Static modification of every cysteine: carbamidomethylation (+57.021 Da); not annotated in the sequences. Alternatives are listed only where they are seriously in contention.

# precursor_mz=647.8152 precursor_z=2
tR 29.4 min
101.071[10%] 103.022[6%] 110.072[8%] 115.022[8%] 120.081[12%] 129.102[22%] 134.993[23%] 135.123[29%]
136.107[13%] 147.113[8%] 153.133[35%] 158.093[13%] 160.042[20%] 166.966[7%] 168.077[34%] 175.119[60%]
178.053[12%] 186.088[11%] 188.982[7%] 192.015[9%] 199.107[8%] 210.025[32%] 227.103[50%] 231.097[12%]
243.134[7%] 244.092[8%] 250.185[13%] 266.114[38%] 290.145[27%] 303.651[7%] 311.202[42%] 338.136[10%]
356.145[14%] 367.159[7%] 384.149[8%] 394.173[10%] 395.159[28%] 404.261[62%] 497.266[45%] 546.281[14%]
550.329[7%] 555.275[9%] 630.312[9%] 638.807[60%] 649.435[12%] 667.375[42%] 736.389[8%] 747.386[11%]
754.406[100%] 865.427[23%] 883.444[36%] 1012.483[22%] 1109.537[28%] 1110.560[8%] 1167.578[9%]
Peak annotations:
ion	m/z
y8	754.406
precursor-18^2+	638.807
int. PE	227.103
y5	497.266
y7	667.375
y3	311.202
b3-17	266.114
y9	883.444
y1	153.133
b2-18	168.077
y1-18	135.123
y11	1109.537
b4-17	395.159
y9-18	865.427
y10	1012.483
int. PEE	356.145
y1-17	136.107
a2	158.093
b2	186.088
b4-18	394.173
int. PEE-18	338.136
a1	101.071
y11^2+	555.275
y8-18	736.389
int. PE-28	199.107
int. GEG	244.092
Ranking:
1. QGPEESGLGEGTK[Label:13C(6)] (prob. 99%)
Modified residues: a heavy SILAC label on K13; Precursor mass error: +1.1 ppm; Share of listed intensity explained: 62%; Cleavages seen: 8 of 12; Protein match: Unconventional myosin-XVIIIa (Myo18a, Q9JMH9); Location: 731-743; Organism: Mus musculus

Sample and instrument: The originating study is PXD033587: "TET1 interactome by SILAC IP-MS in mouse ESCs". This sample is of Mus musculus origin. Enzymatic digestion was performed using trypsin. How were the spectra acquired? On LTQ Orbitrap Velos, using HCD.